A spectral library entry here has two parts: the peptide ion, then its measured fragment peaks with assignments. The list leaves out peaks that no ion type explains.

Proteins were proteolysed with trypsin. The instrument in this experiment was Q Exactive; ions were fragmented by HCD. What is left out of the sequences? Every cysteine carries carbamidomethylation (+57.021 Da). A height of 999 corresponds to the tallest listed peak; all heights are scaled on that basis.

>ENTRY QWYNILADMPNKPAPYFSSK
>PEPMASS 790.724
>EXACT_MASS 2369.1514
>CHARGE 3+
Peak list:
200.139 [179] int(NI-CO) / 212.102 [281] int(PN) /
228.134 [151] int(NI) / 234.144 [187] y2+ /
261.123 [114] int(PY) / 278.113 [657] int(YN) /
287.150 [446] a2+ / 297.134 [262] b2-H2O+ /
298.118 [153] b2-NH3+ / 300.155 [354] int(LAD) /
315.145 [169] b2+ / 321.176 [275] y3+ /
340.197 [431] int(PNK) / 391.196 [182] y7-H2O++ /
461.180 [159] b3-NH3+ / 468.244 [191] y4+ /
574.239 [182] b4-H2O+ / 575.222 [125] b4-NH3+ /
618.323 [200] y11++ / 683.843 [198] y12++ /
687.323 [259] b5-H2O+ / 688.309 [186] b5-NH3+ /
728.359 [524] y6+ / 776.875 [143] y14++ /
777.377 [162] b13-H2O++ / 785.053 [134] precursor-NH3+++ /
799.397 [108] y7+ / 800.406 [134] b6-H2O+ /
833.417 [258] y15++ / 833.918 [313] y15++ iso1 /
896.449 [999] y8+ / 986.472 [354] b8-H2O+ /
1024.544 [141] y9+ / 1117.512 [110] b9-H2O+ /
1235.640 [488] y11+
//
Match confidence: high

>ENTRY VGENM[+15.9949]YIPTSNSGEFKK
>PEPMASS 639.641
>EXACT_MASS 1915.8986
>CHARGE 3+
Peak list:
136.076 [449] Imm-Y / 147.113 [107] y1+ /
157.097 [105] b2+ / 171.113 [188] int(PT-CO) /
199.108 [140] int(PT) / 262.085 [204] int(NM[+15.9949]) /
268.129 [80] b3-H2O+ / 275.207 [95] y2+ /
276.170 [129] int(FK) / 422.276 [114] y3+ /
425.149 [154] int(NM[+15.9949]Y) / 448.150 [88] int(GENM[+15.9949]) /
530.190 [173] b5-NH3+ / 547.218 [269] b5+ /
547.777 [499] y10++ / 608.340 [131] y5+ /
646.283 [145] b6-CH4SO+ / 682.284 [91] a6+ /
693.255 [137] b6-NH3+ / 695.376 [127] y6+ /
710.281 [253] b6+ / 759.368 [79] y13++ /
809.414 [153] y7+ / 823.364 [117] b7+ /
896.447 [378] y8+ / 997.495 [227] y9+ /
1076.537 [147] y10-H2O+ / 1077.532 [157] y10-H2O+ iso1 /
1094.547 [999] y10+
//
Match confidence: high

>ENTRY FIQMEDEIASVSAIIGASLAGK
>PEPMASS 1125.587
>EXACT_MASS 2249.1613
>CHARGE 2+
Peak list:
204.134 [321] y2+ / 233.164 [562] a2+ /
242.149 [204] int(IQ) / 245.076 [236] int(ED) /
261.159 [363] b2+ / 275.171 [334] y3+ /
388.255 [215] y4+ / 389.149 [237] int(QME) /
389.218 [854] b3+ / 475.287 [469] y5+ /
603.346 [944] y7+ / 716.429 [670] y8+ /
893.369 [319] b7+ / 1086.655 [258] y12+ /
1173.685 [523] y13+ / 1244.721 [999] y14+ /
1357.807 [224] y15+ / 1601.872 [251] y17+ /
1861.947 [210] y19+
//
Match confidence: high

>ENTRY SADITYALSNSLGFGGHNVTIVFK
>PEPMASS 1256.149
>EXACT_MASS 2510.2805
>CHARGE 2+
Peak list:
201.123 [199] int(LS) / 215.139 [136] int(IT) /
265.118 [160] int(TY) / 274.103 [999] b3+ /
294.181 [646] y2+ / 312.155 [159] int(DIT-H2O) /
330.166 [142] int(DIT) / 336.155 [237] int(TYA) /
359.192 [238] a4+ / 387.187 [202] b4+ /
393.249 [501] y3+ / 470.225 [330] b5-H2O+ /
488.235 [297] b5+ / 506.334 [159] y4+ /
607.381 [297] y5+ / 633.288 [301] b6-H2O+ /
651.298 [147] b6+ / 704.324 [321] b7-H2O+ /
722.335 [370] b7+ / 820.492 [200] y7+ /
835.421 [139] b8+ / 1071.596 [347] y10+ /
1218.666 [176] y11+ / 1275.685 [620] y12+ /
1388.769 [216] y13+ / 1475.801 [262] y14+ /
1589.844 [266] y15+ / 1659.854 [136] y16-NH3+ /
1676.875 [646] y16+ / 1789.964 [326] y17+ /
1790.963 [402] y17+ iso1 / 1860.996 [290] y18+ /
2024.064 [133] y19+
//
Match confidence: high

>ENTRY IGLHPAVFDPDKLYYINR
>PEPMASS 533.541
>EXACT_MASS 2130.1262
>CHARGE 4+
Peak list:
169.097 [294] int(PA) / 175.119 [268] y1+ /
213.087 [214] int(DP) / 268.165 [221] int(PAV) /
272.135 [119] y2-NH3+ / 289.162 [135] y2+ /
308.172 [525] int(GLH) / 341.182 [250] int(PDK) /
393.260 [148] a4+ / 402.246 [223] y3+ /
421.255 [236] b4+ / 454.266 [171] int(PDKL) /
485.279 [114] y7++ / 530.261 [245] int(PAVFD) /
565.309 [495] y4+ / 589.345 [172] b6+ /
591.319 [434] y9++ / 688.414 [206] b7+ /
728.372 [999] y5+ / 841.456 [582] y6+ /
855.946 [229] y14++ / 969.552 [152] y7+ /
1084.577 [119] y8+ / 1181.630 [282] y9+
//
Match confidence: fairly high